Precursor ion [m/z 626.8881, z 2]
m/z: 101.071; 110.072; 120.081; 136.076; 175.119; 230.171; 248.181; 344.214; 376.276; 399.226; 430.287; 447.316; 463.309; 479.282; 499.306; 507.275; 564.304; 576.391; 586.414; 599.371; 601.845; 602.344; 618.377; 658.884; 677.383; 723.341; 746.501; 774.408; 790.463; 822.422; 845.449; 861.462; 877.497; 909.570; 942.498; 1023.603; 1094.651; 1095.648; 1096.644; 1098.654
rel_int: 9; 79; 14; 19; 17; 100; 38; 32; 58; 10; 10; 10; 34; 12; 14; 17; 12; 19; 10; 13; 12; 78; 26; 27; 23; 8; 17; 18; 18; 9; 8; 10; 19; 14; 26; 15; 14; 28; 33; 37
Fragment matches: y1+ +K(+229.16) = 376.276; y3+ +TV = 576.391; y5+ +GI = 746.501; y6+ +Y = 909.570; b1+ +(+229.16)-N = 344.214; b2+ +Y = 507.275; b3+ +G = 564.304; b4+ +I = 677.383; b6+ +TV = 877.497; a2+ = 479.282; prec-NH3++ = 618.377; imm Y = 136.076; cleaved tag = 230.171
Interpretation: (+229.16)-NYGITVK(+229.16) (firm)
Modified residues: a TMT 6/10/11-plex tag on the N-terminus and a TMT 6/10/11-plex tag on K7 | Monoisotopic mass: 1251.7593 Da | Error: +1.9 ppm | Stretches of unproven order: T5-V6

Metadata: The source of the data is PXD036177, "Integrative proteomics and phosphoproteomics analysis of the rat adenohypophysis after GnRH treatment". Sample: Rattus norvegicus. Sample conditions: material: adenohypophysis; multiplexed conditions: negative control and GnRH (gonadorelin) treated. Digestion enzyme: trypsin. Instrument = Q Exactive HF; fragmentation = HCD.